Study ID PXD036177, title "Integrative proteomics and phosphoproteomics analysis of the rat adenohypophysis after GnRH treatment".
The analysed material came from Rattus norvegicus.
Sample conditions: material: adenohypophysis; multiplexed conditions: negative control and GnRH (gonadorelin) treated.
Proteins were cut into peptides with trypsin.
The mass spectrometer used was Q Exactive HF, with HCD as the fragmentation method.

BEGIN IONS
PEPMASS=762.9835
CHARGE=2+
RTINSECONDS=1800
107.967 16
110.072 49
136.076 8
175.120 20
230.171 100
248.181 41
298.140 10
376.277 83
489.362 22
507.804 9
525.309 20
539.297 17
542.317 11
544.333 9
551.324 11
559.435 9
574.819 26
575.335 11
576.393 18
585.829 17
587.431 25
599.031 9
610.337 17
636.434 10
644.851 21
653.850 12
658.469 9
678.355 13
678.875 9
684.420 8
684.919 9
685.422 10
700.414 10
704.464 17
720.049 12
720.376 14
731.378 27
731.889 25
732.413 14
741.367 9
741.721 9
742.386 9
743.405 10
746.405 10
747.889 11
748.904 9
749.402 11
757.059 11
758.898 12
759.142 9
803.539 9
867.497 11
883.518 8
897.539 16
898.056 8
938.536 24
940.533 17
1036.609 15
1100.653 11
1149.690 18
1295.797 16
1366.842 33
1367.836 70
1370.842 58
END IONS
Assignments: tag ion = 230.17, y1 = 376.28, y2 = 489.36, a1 = 559.44, b1 = 587.43, y3 = 636.43, b2 = 658.47, y5 = 867.50, y6 = 938.54, b5 = 1036.61, b6 = 1149.69
Leading candidate: [+229.1629]-K[+229.1629]AC[+57.0215]AFIK[+229.1629] (confidence 98%)
Monoisotopic mass: 1523.9466 Da | Precursor error: +3.8 ppm | Explained intensity: 27% | Cleavages seen: 5 of 6 | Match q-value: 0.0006 | Order not fixed by the main ion series: C3-A4